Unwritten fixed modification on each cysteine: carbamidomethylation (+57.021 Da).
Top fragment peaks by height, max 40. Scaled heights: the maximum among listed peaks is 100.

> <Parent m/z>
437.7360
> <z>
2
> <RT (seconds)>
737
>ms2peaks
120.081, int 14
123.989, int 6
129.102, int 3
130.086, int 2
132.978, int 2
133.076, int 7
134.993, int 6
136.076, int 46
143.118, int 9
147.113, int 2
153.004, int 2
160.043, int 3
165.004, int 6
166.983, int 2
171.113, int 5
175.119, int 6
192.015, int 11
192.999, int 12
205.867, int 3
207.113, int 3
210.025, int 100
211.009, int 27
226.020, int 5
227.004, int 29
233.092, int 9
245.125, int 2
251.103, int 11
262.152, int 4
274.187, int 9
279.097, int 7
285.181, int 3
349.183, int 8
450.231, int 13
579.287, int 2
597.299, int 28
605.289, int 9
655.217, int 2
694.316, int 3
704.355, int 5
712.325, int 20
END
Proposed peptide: GLVSEDVR (tentative)
Fragment ions: a2 143.118, b2 171.113, y1 175.119, y2 274.187, y5 605.289, y6 704.355

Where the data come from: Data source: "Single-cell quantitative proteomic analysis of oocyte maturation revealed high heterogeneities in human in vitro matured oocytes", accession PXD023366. Organism(s): Homo sapiens. The sample: material: oocyte (single cell); time: germinal vesicle stage; treatment: none (immature). Enzymatic digestion was performed using trypsin. Fragmentation: HCD; instrument: Q Exactive HF.